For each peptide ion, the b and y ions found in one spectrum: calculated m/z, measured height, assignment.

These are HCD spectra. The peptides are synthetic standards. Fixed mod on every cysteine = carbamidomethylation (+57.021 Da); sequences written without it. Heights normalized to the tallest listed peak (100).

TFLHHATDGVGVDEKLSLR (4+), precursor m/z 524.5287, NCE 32
> 175.119/59 <y1>
> 249.123/62 <b2>
> 288.203/10 <y2>
> 308.711/14 <y5^2>
> 354.185/13 <b6^2>
> 373.232/40 <y6^2>
> 375.235/62 <y3>
> 404.709/11 <b7^2>
> 430.745/15 <y7^2>
> 488.319/100 <y4>
> 490.733/36 <b9^2>
> 499.266/19 <b4>
> 508.790/77 <y9^2>
> 532.950/54 <y15^3>
> 540.267/11 <b10^2>
> 568.778/31 <b11^2>
> 578.636/45 <y16^3>
> 586.835/50 <y11^2>
> 616.331/79 <y17^3>
> 616.414/14 <y5>
> 618.312/27 <b12^2>
> 636.325/30 <b5>
> 644.349/59 <y12^2>
> 665.353/48 <y18^3>
> 675.826/20 <b13^2>
> 694.873/46 <y13^2>
> 730.391/53 <y14^2>
> 798.921/72 <y15^2>
> 860.484/38 <y7>
> 1016.573/27 <y9>

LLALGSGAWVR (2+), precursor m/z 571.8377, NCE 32
> 175.119/9 <y1>
> 227.175/100 <b2>
> 274.187/3 <y2>
> 294.666/1 <y5^2>
> 298.213/66 <b3>
> 338.182/1 <y6^2>
> 366.693/1 <y7^2>
> 411.297/2 <b4>
> 423.235/2 <y8^2>
> 458.754/1 <y9^2>
> 460.267/4 <y3>
> 468.318/1 <b5>
> 515.296/1 <y10^2>
> 531.304/3 <y4>
> 555.350/1 <b6>
> 588.325/13 <y5>
> 675.357/18 <y6>
> 683.409/1 <b8>
> 732.379/94 <y7>
> 845.463/39 <y8>
> 869.488/1 <b9>
> 916.500/77 <y9>
> 1029.584/4 <y10>

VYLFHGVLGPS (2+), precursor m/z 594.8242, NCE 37
> 106.050/1 <y1>
> 203.103/100 <y2>
> 260.124/29 <y3>
> 263.139/24 <b2>
> 373.208/3 <y4>
> 376.223/11 <b3>
> 523.292/2 <b4>
> 660.350/11 <b5>
> 666.357/7 <y7>
> 717.372/57 <b6>
> 813.425/4 <y8>
> 816.440/28 <b7>
> 926.509/5 <y9>
> 929.524/7 <b8>
> 986.546/13 <b9>
> 1089.573/3 <y10>

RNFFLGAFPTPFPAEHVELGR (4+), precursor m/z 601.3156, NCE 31
> 175.119/2 <y1>
> 232.140/2 <y2>
> 271.151/1 <b2>
> 283.148/2 <b4^2>
> 339.690/3 <b5^2>
> 345.224/5 <y3>
> 355.701/3 <y6^2>
> 368.200/6 <b6^2>
> 403.719/4 <b7^2>
> 417.888/10 <y11^3>
> 418.220/10 <b3>
> 420.222/2 <y7^2>
> 451.570/1 <y12^3>
> 455.741/3 <y8^2>
> 474.267/8 <y4>
> 477.253/1 <b8^2>
> 483.921/5 <y13^3>
> 504.267/100 <y9^2>
> 532.944/1 <y14^3>
> 565.288/11 <b4>
> 573.336/9 <y5>
> 577.801/18 <y10^2>
> 626.328/64 <y11^2>
> 676.852/14 <y12^2>
> 678.372/6 <b5>
> 710.394/10 <y6>
> 725.378/16 <y13^2>
> 735.394/31 <b6>
> 798.912/2 <y14^2>
> 806.431/78 <b7>
> 839.437/6 <y7>
> 910.474/6 <y8>
> 953.499/34 <b8>
> 1007.527/45 <y9>
> 1151.600/1 <b10>
> 1154.595/6 <y10>
> 1251.648/9 <y11>

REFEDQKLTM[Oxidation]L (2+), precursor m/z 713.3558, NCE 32
> 132.102/1 <y1>
> 279.137/38 <y2>
> 286.151/6 <b2>
> 380.185/35 <y3>
> 403.177/1 <b6^2>
> 433.219/7 <b3>
> 467.225/4 <b7^2>
> 493.269/5 <y4>
> 523.767/36 <b8^2>
> 562.262/19 <b4>
> 574.291/31 <b9^2>
> 621.364/4 <y5>
> 647.808/17 <b10^2>
> 677.289/100 <b5>
> 749.423/7 <y6>
> 805.348/54 <b6>
> 864.450/2 <y7>
> 933.442/62 <b7>
> 1046.526/44 <b8>
> 1147.574/11 <b9>